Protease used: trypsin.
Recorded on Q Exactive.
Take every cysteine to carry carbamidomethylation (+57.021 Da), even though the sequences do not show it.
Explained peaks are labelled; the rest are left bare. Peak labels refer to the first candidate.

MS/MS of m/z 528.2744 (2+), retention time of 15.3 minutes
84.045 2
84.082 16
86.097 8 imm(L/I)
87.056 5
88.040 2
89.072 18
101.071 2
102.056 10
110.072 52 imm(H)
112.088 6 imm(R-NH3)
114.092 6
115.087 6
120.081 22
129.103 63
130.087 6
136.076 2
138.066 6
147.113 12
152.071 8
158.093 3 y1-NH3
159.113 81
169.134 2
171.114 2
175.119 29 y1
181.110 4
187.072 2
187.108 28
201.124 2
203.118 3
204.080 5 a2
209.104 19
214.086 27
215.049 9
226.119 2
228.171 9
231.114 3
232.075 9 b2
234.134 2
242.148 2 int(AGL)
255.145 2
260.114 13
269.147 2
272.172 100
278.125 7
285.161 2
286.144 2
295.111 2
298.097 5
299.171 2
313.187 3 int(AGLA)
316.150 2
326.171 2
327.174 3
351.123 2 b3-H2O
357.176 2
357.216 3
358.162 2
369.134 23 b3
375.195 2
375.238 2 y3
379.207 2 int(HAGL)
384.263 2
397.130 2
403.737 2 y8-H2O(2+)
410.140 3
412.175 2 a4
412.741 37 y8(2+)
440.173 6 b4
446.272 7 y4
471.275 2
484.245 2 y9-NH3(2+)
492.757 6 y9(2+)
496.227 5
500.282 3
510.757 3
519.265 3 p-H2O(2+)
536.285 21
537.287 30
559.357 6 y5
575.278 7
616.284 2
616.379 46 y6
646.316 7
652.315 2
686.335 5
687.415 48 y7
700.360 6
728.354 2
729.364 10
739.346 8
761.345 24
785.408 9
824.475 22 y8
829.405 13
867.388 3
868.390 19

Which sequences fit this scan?
ACHAGLATVR, 0.99
Another precursor seems to contribute: VKEALEDPR [z=2] - 228.171 (b2) | 272.172 (y2) | 357.216 (b3) | 700.360 (y6) | 785.408 (b7) | 829.405 (y7)